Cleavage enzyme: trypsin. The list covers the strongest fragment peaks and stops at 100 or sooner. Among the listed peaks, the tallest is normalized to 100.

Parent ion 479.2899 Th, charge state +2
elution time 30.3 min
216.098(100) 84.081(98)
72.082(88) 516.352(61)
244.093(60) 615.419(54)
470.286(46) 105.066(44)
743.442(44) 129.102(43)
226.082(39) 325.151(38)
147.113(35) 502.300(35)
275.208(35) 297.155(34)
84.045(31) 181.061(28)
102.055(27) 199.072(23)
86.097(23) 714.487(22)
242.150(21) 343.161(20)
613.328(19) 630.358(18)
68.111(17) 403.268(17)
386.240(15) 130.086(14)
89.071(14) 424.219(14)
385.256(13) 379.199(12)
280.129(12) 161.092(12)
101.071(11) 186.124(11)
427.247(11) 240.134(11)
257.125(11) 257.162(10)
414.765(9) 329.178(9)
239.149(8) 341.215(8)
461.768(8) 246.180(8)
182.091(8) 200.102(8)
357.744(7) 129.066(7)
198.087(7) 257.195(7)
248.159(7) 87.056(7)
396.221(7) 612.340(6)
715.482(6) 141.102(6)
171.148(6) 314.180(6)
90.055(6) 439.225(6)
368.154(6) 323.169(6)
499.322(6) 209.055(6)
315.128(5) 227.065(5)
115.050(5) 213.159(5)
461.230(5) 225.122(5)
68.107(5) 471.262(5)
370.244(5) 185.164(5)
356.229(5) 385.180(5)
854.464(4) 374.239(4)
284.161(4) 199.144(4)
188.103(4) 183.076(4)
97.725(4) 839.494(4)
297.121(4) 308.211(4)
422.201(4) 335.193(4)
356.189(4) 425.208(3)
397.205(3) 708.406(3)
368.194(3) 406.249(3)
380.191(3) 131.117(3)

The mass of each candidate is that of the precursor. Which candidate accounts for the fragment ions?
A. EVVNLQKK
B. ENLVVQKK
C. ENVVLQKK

Candidate C. Per candidate, the matched b and y ions number 5 for A, 7 for B and 11 for C.

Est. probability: 99%
Marked peaks: 72.082 [immonium V] | 84.045 [immonium E-18] | 84.081 [immonium K-17] | 86.097 [immonium L/I] | 87.056 [immonium N] | 101.071 [immonium Q] | 102.055 [a1] | 129.102 [y1-18] | 130.086 [y1-17] | 147.113 [y1] | 171.148 [internal VV-28] | 185.164 [internal VL-28] | 199.144 [internal VV] | 213.159 [internal VL] | 216.098 [a2] | 226.082 [b2-18] | 227.065 [b2-17] | 242.150 [internal LQ] | 244.093 [b2] | 257.162 [internal QK] | 257.195 [y2-18] | 275.208 [y2] | 308.211 [y5^2] | 325.151 [b3-18] | 343.161 [b3] | 357.744 [y6^2] | 370.244 [internal LQK] | 385.256 [y3-18] | 386.240 [y3-17] | 403.268 [y3] | 414.765 [y7^2] | 424.219 [b4-18] | 425.208 [b4-17] | 470.286 [p-18^2] | 499.322 [y4-17] | 516.352 [y4] | 615.419 [y5] | 714.487 [y6]
Looks chimeric with: SQLQGAQVK, 2+, precursor 479.77. Ions: 246.180 [y2] | 374.239 [y3] | 502.300 [y5] | 630.358 [y6] | 743.442 [y7]